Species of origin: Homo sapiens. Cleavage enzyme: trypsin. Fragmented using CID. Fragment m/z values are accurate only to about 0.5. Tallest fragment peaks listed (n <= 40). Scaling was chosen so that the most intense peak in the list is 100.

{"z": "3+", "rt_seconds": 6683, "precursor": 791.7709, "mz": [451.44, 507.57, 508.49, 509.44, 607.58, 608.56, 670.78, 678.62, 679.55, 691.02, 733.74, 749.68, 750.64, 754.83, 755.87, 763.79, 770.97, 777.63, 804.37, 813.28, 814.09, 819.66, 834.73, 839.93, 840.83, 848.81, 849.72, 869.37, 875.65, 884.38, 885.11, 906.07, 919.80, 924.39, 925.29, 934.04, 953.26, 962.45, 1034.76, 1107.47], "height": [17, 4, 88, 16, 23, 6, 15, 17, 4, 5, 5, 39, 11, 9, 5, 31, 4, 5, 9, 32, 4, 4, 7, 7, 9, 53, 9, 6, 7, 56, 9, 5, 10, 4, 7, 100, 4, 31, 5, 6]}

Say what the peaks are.
451.44 y1, 508.49 y2, 509.44 y2 isotope, 607.58 y3, 608.56 y3 isotope, 670.78 b9 2+, 678.62 y4, 679.55 y4 isotope, 749.68 y5, 750.64 y5 isotope, 754.83 b10-H2O 2+ or b10-NH3 2+, 763.79 b10 2+, 804.37 b11-H2O 2+ or b11-NH3 2+, 813.28 b11 2+, 848.81 b12 2+ or y6, 884.38 b13 2+, 953.26 b15-H2O 2+, 962.45 b15 2+, 1034.76 y7

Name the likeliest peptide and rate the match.
EDLYEAADK[+304.2071]WVAAVGK[+304.2071] [very strong]

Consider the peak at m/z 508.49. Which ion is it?
It is y2 at m/z 508.49: the last 2 residues (GK), charge 1+.